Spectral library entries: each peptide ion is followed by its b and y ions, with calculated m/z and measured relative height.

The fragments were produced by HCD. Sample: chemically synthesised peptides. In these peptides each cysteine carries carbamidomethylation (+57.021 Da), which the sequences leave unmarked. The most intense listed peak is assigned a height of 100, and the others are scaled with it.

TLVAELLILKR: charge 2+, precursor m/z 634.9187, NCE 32
175.119 15 y1
215.139 100 b2
303.214 8 y2
314.207 25 b3
321.737 1 y5++
378.279 3 y6++
385.245 8 b4
416.298 15 y3
442.800 4 y7++
478.319 18 y8++
514.287 6 b5
527.853 37 y9++
529.382 27 y4
584.395 6 y10++
627.371 4 b6
642.466 34 y5
740.455 3 b7
755.550 37 y6
853.539 1 b8
884.593 44 y7
955.630 99 y8
1054.698 70 y9
1167.782 1 y10

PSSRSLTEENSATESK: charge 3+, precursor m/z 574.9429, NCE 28
147.113 11 y1
185.092 17 b2
234.145 50 y2
311.656 3 y6++
314.674 19 b6++
363.187 10 y3
365.198 32 b7++
368.677 7 y7++
428.225 4 b4
429.719 53 b8++
433.199 3 y8++
464.235 38 y4
494.241 75 b9++
515.257 5 b5
535.272 46 y5
548.244 7 y10++
551.262 54 b10++
594.778 25 b11++
622.304 62 y6
628.341 24 b6
630.297 8 b12++
680.821 5 b13++
729.389 20 b7
736.347 78 y7
745.342 15 b14++
769.868 37 y14++
788.858 3 b15++
813.384 100 y15++
858.432 29 b8
865.390 34 y8
987.474 23 b9
994.432 15 y9
1095.480 7 y10
1101.517 5 b10

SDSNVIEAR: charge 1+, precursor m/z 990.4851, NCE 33
175.119 28 y1
203.066 3 b2
246.156 46 y2
404.141 15 b4
503.210 29 b5
587.351 3 y5
616.294 5 b6
701.394 3 y6
788.426 100 y7

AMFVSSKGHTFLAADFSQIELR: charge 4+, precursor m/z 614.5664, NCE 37
175.119 46 y1
203.085 44 b2
288.203 56 y2
350.153 48 b3
417.246 70 y3
449.222 9 b4
530.330 100 y4
597.292 14 b11++
653.834 7 b12++
658.388 50 y5
689.353 8 b13++
745.420 44 y6
782.385 29 b15++
892.489 10 y7
1007.516 7 y8
1078.553 8 y9

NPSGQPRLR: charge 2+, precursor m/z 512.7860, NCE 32
175.119 56 y1
212.103 27 b2
271.182 5 y4++
288.203 13 y2
299.135 4 b3
335.211 5 y5++
363.722 4 y6++
407.238 30 y7++
455.764 100 y8++
484.215 8 b5
541.357 20 y4
669.415 6 y5
726.437 19 y6
737.369 11 b7
813.469 17 y7
850.453 17 b8

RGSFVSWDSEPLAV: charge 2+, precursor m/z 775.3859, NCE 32
118.086 5 y1
189.123 15 y2
302.207 2 y3
399.260 29 y4
410.709 2 b7++
448.230 3 b4
468.222 4 b8++
511.738 4 b9++
547.299 18 b5
576.259 4 b10++
624.786 8 b11++
634.331 11 b6
681.328 1 b12++
716.846 1 b13++
820.410 9 b7
935.437 24 b8
1022.469 10 b9
1151.512 100 b10
1361.648 9 b12
1432.686 2 b13

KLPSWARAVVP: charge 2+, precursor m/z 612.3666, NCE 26
116.071 31 y1
215.139 13 y2
242.186 35 b2
339.239 1 b3
420.248 2 b7++
426.271 1 b4
455.767 1 b8++
491.777 54 y9++
505.301 16 b9++
541.346 7 y5
548.319 10 y10++
554.835 97 b10++
683.388 1 b6
798.462 4 y7
839.489 1 b7
885.494 4 y8
982.547 100 y9
1009.594 8 b9
1095.631 9 y10
1108.663 12 b10